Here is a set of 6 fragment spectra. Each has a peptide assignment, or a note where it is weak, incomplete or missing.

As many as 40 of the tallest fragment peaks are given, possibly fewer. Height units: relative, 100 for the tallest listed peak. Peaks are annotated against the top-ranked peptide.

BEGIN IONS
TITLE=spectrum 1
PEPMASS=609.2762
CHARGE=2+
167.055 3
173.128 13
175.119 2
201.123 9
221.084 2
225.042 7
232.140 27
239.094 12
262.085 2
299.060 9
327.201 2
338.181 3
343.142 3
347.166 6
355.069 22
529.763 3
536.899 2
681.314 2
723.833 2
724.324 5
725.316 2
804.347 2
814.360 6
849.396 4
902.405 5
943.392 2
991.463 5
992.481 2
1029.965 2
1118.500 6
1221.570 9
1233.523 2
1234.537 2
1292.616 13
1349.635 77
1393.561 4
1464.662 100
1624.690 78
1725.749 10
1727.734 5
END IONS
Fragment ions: 175.119: y1 +R, 232.140: y2 +G, 347.166: y3 +D, 814.360: b9, 725.316: b8-H2O
Top candidate: GGC[Carbamidomethyl]SRGPAAGDGR [fair]

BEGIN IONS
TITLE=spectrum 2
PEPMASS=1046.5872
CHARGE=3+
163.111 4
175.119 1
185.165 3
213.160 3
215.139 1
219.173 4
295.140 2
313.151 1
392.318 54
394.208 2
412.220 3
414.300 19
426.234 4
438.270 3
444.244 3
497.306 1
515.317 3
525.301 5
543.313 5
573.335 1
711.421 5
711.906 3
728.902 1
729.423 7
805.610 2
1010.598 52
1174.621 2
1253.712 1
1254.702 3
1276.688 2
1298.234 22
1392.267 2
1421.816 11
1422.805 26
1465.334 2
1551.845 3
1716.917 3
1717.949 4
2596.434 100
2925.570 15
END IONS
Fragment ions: 175.119: y1 +R, 573.335: y5, 729.423: y7 +GV, 1010.598: y10 +PAL, 1253.712: y13 +GSV, 1421.816: y15 +PA, 711.421: y15++, 1298.234: y26++, 2925.570: y30, 213.160: b2 +VL, 444.244: b5 +GSS, 543.313: b6 +V, 1716.917: b17, 426.234: b5-H2O, 525.301: b6-H2O, 185.165: a2, 515.317: a6, 313.151: internal PAGS, 412.220: internal PAGSV, 438.270: internal PALGV
Top candidate: VLGSSVPLEASVLVTIEPAGSVPALGVTPTVR plus a sodium ion in place of a proton (+21.982 Da), site not determined [tentative]

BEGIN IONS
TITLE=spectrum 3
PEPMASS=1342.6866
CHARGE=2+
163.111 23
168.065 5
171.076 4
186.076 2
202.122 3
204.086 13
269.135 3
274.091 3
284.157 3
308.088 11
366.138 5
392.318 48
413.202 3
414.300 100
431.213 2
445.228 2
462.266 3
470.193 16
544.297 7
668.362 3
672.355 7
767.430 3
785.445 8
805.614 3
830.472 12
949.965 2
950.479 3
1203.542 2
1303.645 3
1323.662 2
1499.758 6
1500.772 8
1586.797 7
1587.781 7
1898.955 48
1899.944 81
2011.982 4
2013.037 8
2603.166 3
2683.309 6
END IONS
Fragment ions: 462.266: y4, 830.472: y8, 1303.645: y12, 1499.758: y14 +PV, 1586.797: y15 +S, 431.213: b4, 544.297: b5 +I, 672.355: b6 +Q, 785.445: b7 +L, 284.157: b3-H2O, 413.202: b4-H2O, 767.430: b7-H2O, 445.228: internal TTEI, 1500.772: y14 isotope
Top candidate: VTTEIQLPSQ[Deamidated]SPVEEQSPASLSSLR [fair]

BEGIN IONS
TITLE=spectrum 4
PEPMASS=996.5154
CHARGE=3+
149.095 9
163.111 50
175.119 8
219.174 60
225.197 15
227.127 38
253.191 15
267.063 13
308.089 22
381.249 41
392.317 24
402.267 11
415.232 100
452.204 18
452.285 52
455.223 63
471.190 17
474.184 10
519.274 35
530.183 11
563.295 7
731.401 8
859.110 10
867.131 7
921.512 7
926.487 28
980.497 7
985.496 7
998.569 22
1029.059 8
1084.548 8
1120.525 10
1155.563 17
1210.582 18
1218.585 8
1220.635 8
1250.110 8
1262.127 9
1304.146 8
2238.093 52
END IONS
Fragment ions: 175.119: y1 +R, 1084.548: y9, 926.487: y17++, 2238.093: y21, 1304.146: y25++, 253.191: b2 +[Delta:H(2)C(2)]-IL, 381.249: b3 +Q, 452.285: b4 +A, 1210.582: y23-NH3++, 225.197: a2
Top candidate: [Delta:H(2)C(2)]-ILQAVQAAEDAAGQALQQADHTWATVVR [speculative]

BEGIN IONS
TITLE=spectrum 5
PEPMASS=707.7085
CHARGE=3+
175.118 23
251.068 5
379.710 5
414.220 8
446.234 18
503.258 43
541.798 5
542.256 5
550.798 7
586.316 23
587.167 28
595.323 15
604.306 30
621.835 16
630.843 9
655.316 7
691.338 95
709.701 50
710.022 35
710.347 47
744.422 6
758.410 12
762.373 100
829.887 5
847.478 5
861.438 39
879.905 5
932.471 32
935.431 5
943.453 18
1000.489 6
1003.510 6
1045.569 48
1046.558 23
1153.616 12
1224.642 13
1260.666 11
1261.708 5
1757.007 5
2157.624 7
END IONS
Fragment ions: 175.118: y1 +R, 446.234: y4 +PSS, 503.258: y5 +G, 604.306: y6 +T, 691.338: y7 +S, 762.373: y8 +A, 861.438: y9 +V, 932.471: y10 +A, 1003.510: y11 +A, 744.422: b7, 595.323: b12++, 1260.666: b13 +A, 630.843: b13++, 758.410: y16-H2O++, 550.798: b11-H2O++, 586.316: b12-H2O++, 621.835: b13-H2O++
Top candidate: STQTVAK[Dimethyl]TTTAAAVASTGPSSR [speculative]

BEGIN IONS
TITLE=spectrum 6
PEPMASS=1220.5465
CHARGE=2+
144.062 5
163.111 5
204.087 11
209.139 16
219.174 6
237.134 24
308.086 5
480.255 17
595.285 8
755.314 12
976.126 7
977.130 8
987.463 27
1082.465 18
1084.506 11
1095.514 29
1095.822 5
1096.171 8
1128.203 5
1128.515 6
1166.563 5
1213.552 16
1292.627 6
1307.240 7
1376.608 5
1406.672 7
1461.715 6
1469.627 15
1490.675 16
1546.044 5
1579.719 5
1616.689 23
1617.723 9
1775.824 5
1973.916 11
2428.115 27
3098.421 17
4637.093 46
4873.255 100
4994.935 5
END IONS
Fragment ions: 480.255: y4, 595.285: y5 +N[Deamidated], 755.314: y6 +C[Carbamidomethyl], 1082.465: y9 +NNV, 1469.627: y12 +C[Carbamidomethyl]NI, 1616.689: y13 +F, 1973.916: y16 +PFL, 987.463: y16++
Top candidate: FSTMPFLFC[Carbamidomethyl]NINNVC[Carbamidomethyl]N[Deamidated]FASR [good]
Theoretical neutral mass: 2439.0810 Da; Mass error: -1.0 ppm; Matched intensity: 23%

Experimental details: The sample originates from Homo sapiens. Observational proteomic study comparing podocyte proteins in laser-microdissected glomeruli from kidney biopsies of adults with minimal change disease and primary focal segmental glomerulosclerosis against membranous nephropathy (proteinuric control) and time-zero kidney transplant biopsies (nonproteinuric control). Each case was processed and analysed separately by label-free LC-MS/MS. Digestion was done with trypsin. MS/MS acquired on Q Exactive.